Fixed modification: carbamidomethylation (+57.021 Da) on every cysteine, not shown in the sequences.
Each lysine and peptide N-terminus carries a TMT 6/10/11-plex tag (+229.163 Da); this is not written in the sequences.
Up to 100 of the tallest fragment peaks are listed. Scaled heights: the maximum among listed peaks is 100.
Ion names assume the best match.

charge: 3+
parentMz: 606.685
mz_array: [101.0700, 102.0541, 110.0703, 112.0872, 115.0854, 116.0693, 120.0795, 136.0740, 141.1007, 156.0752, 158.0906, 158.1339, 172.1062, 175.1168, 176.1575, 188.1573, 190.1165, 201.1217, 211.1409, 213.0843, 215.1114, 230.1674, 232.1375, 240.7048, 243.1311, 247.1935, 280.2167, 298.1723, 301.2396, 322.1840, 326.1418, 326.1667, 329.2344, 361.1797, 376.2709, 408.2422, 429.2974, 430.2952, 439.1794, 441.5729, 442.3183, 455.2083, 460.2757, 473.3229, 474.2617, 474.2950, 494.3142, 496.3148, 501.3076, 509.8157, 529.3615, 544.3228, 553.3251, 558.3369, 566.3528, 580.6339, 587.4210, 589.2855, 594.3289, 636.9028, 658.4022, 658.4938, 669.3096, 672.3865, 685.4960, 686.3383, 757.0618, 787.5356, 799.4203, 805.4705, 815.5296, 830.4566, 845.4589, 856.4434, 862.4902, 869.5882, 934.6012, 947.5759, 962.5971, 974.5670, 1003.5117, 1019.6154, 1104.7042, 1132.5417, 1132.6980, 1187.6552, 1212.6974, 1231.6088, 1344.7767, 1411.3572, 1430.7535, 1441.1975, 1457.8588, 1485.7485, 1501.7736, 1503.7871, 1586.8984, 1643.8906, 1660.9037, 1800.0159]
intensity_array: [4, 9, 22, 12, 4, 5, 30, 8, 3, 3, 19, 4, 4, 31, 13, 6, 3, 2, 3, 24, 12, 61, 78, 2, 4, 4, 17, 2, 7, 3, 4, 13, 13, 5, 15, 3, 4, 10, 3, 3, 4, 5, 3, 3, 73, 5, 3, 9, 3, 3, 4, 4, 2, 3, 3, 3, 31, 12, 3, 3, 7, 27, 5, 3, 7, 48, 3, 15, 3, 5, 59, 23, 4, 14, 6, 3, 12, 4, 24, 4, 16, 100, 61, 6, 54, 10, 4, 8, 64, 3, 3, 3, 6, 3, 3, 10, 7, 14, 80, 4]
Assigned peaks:
- b5, 1019.6154
- y2, 232.1375
- y4, 474.2617
- b8, 1344.7767
- whole tag, 230.1674
- a6, 1104.7042
- b3, 815.5296
- b6, 1132.6980
- y6, 686.3383
- y1, 175.1168
- b1, 587.4210
- imm F, 120.0795
- a2, 658.4938
- internal-PD, 213.0843
- b4, 962.5971
- y1-NH3, 158.0906
- y9, 1003.5117
- a3, 787.5356
- y8, 856.4434
- internal-LPD, 326.1667
- a4, 934.6012
- y5, 589.2855
- y2-NH3, 215.1114
- imm E, 102.0541
- y11, 1231.6088
- b10, 1586.8984
- b9, 1457.8588
- y10, 1132.5417
- internal-PDLE, 455.2083
- y6-NH3, 669.3096
- y3, 361.1797
- internal-LE, 243.1311
- y7, 799.4203
- b5-H2O 2+, 501.3076
- b6-NH3 2+, 558.3369
- internal-LP, 211.1409
Candidates, best first:
1. KVEFGLPDLEGR	99%
Molecular formula: C77[13C]8H138N18[15N]2O23
Theoretical neutral mass: 1817.0453 Da
Cleavages seen: 11 of 11
From protein: 26S proteasome regulatory subunit 7 (NEMVEDRAFT_v1g189255, A7SFJ3)
Organism: Nematostella vectensis
Observed mass: 1817.033 Da

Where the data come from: Species sampled: Nematostella vectensis. Conditions of this sample: material: decellularized mesoglea (extracellular matrix). Proteins were cut into peptides with trypsin. The mass spectrometer used for acquisition was Q Exactive.